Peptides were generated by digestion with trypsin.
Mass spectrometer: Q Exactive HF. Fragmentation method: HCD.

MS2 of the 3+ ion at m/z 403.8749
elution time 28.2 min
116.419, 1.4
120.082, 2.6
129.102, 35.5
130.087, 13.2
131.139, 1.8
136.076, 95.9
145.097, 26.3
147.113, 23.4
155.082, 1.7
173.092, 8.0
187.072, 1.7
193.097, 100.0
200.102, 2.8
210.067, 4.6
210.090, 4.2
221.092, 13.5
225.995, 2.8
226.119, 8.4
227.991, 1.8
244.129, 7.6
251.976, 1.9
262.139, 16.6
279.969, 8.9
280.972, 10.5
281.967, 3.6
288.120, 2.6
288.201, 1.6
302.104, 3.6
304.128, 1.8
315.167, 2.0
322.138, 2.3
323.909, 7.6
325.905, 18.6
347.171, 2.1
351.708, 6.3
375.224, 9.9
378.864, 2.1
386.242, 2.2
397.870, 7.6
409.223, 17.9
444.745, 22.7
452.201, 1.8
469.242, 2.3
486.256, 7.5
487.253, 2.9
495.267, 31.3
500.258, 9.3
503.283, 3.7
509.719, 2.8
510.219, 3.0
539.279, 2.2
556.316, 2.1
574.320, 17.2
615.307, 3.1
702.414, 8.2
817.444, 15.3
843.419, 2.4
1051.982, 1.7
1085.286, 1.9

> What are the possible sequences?
- GYTADKAQIDK, 0.99

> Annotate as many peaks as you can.
y1 = 147.113, y2 = 262.139, y3 = 375.224, y4 = 503.283, y5 = 574.320, y6 = 702.414, y6(2+) = 351.708, y7 = 817.444, y7(2+) = 409.223, y8(2+) = 444.745, y9(2+) = 495.267, b2 = 221.092, b3 = 322.138, y1-H2O = 129.102, y1-NH3 = 130.087, y2-H2O = 244.129, y4-NH3 = 486.256, b3-H2O = 304.128, a2 = 193.097, prec-H2O(3+) = 397.870, internal TA-CO = 145.097, internal TA-H2O = 155.082, internal TA = 173.092, internal AD = 187.072, internal AQ = 200.102, internal TAD = 288.120, internal ADK = 315.167, immonium Y = 136.076

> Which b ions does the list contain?
b2 and b3.

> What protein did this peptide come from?
Gram-positive cocci surface proteins LPxTG domain-containing protein (BSQ50_12050, A0A3S6QZ58, Liquorilactobacillus nagelii), residues 1435 to 1445; the same sequence is also encoded elsewhere (other genes: 1).